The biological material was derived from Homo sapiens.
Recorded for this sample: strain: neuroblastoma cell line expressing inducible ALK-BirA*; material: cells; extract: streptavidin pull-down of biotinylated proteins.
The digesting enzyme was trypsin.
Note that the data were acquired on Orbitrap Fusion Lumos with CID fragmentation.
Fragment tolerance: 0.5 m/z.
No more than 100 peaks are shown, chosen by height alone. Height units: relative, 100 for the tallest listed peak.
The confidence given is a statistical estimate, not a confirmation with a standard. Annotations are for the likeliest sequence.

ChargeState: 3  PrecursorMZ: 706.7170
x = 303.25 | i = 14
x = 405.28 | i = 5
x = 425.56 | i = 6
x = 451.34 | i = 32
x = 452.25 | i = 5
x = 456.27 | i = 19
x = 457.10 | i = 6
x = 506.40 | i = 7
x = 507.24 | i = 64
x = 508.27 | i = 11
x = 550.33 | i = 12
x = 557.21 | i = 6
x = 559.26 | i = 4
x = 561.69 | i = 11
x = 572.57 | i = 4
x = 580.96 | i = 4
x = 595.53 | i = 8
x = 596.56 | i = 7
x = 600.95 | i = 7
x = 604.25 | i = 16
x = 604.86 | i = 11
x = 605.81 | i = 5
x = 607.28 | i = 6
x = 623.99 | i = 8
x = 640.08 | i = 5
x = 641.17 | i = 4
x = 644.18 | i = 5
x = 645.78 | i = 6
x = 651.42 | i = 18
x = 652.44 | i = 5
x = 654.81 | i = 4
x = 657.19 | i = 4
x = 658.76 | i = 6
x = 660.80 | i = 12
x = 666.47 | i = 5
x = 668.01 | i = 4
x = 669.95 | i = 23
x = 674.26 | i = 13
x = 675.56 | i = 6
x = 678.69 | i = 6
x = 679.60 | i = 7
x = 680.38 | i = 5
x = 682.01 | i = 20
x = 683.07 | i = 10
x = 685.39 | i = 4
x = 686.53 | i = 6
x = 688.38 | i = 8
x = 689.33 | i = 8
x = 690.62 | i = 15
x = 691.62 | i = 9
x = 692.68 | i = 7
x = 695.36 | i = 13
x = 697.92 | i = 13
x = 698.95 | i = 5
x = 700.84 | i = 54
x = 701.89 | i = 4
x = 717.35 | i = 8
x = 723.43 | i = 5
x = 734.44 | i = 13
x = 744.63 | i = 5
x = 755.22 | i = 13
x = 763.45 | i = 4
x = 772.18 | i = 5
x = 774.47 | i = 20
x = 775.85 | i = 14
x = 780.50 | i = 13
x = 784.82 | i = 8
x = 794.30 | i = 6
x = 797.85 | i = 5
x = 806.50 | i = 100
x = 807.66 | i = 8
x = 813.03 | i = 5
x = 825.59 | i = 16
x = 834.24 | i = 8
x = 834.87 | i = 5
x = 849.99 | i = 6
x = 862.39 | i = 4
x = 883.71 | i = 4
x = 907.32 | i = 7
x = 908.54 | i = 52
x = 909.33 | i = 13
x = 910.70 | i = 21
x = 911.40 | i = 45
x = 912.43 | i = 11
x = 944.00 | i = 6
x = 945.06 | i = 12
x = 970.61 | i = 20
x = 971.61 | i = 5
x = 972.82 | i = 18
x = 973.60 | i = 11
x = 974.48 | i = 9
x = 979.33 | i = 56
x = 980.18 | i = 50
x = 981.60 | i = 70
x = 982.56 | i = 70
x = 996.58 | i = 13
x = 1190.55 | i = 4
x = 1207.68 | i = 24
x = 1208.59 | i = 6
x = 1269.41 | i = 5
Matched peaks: 451.34 = y1 +K(tmtpro) | 550.33 = y2 +V | 651.42 = y3 +T | 780.50 = y4 +E | 996.58 = y6 +SE | 1207.68 = y8 +PN | 806.50 = y12++ | 507.24 = b2 +(tmtpro)-SD | 717.35 = b4 +PL | 774.47 = b5 +G | 911.40 = b6 +H | 456.27 = b6++ | 561.69 = b8++ +PN | 669.95 = b10++ +SE | 734.44 = b11++ +E | 784.82 = b12++ +T | 763.45 = y4-NH3 | 660.80 = b10-H2O++ | 775.85 = b12-H2O++ | 825.59 = b13-H2O++ | 604.25 = b3 or y8++ | 700.84 = precursor-H2O+++ | 452.25 = y1 isotope | 508.27 = b2 isotope | 652.44 = y3 isotope | 912.43 = b6 isotope | 1208.59 = y8 isotope
Best hit: (tmtpro)-SDPLGHPNSEETVK(tmtpro)
Est. probability: 99%
Modifications: a TMTpro tag on the N-terminus and a TMTpro tag on K14
Elemental formula: C79[13C]14H150N20[15N]4O31
Theoretical neutral mass: 2117.1250 Da
Precursor mass error: +2.0 ppm
Cleavages seen: 9 of 13
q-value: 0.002
Organism: Homo sapiens
Neutral mass: 2117.129 Da